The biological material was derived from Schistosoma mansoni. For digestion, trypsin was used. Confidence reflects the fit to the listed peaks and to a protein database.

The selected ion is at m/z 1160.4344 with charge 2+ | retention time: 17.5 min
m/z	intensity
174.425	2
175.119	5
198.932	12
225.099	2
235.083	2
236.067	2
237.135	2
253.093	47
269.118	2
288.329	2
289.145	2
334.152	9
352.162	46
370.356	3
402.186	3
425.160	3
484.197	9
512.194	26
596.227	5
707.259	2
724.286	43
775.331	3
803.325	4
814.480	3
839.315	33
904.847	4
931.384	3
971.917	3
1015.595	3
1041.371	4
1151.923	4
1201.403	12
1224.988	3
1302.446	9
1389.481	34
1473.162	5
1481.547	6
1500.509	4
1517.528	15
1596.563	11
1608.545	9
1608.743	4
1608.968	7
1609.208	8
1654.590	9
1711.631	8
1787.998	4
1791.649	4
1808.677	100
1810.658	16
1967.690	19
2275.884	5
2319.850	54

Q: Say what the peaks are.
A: 175.119 is y1 +R, 596.227 is y4 +TC[+57.0215]C[+57.0215], 724.286 is y5 +Q, 839.315 is y6 +D, 1041.371 is y8 +SD, 1201.403 is y9 +C[+57.0215], 1302.446 is y10 +T, 1389.481 is y11 +S, 1517.528 is y12 +Q, 1654.590 is y13 +H, 1711.631 is y14 +G, 1808.677 is y15 +P, 904.847 is y15^2, 253.093 is b2 +DH, 352.162 is b3 +V, 512.194 is b4 +C[+57.0215], 803.325 is b7 +PGH, 931.384 is b8 +Q, 1481.547 is b13, 1596.563 is b14 +D, 707.259 is y5-NH3, 1500.509 is y12-NH3, 1791.649 is y15-NH3, 235.083 is b2-H2O, 334.152 is b3-H2O, 1967.690 is b17-H2O, 225.099 is a2, 484.197 is a4, 775.331 is a7, 1151.923 is prec-NH3^2, 2319.850 is prec, 237.135 is internal HV

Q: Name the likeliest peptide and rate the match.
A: DHVC[+57.0215]PGHQSTC[+57.0215]SDDQTC[+57.0215]C[+57.0215]R 99%

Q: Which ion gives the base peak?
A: The identity of the m/z 1808.677 peak is y15: the last 15 residues (PGHQSTCSDDQTCCR), charge 1+.

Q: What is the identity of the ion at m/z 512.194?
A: The peak at m/z 512.194 is b4: the first 4 residues (DHVC), charge 1+.

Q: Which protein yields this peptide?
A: Putative granulin (A0A3Q0KSR3), residues 637 to 655 (not unique: other genes encoding it, 1).

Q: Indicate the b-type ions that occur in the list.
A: b2, b3, b4, b7, b8, b13 and b14.